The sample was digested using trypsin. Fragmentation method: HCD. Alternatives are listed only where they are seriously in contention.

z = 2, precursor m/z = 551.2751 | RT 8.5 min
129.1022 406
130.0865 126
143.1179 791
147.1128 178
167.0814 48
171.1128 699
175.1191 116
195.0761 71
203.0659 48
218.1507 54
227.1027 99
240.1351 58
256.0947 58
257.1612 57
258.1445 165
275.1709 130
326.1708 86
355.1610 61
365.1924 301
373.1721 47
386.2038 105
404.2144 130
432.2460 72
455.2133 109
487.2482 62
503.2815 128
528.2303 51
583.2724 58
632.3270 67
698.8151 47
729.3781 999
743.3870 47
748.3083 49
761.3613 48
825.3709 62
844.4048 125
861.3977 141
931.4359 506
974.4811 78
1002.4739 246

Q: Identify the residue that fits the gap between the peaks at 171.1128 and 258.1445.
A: The observed gap, 87.0317, agrees with the residue mass of serine (S), 87.0320.

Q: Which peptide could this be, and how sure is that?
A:
#1 VASDPEVEQK - near certain

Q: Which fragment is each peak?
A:
147.1128	y(1)
275.1709	y(2)
404.2144	y(3)
503.2815	y(4)
632.3270	y(5)
729.3781	y(6)
365.1924	y(6)(2+)
844.4048	y(7)
931.4359	y(8)
1002.4739	y(9)
171.1128	b(2)
258.1445	b(3)
373.1721	b(4)
129.1022	y(1)-H2O
130.0865	y(1)-NH3
257.1612	y(2)-H2O
386.2038	y(3)-H2O
240.1351	b(3)-H2O
355.1610	b(4)-H2O
143.1179	a(2)
203.0659	int(SD)
227.1027	int(PE)
326.1708	int(PEV)
455.2133	int(PEVE)
583.2724	int(PEVEQ)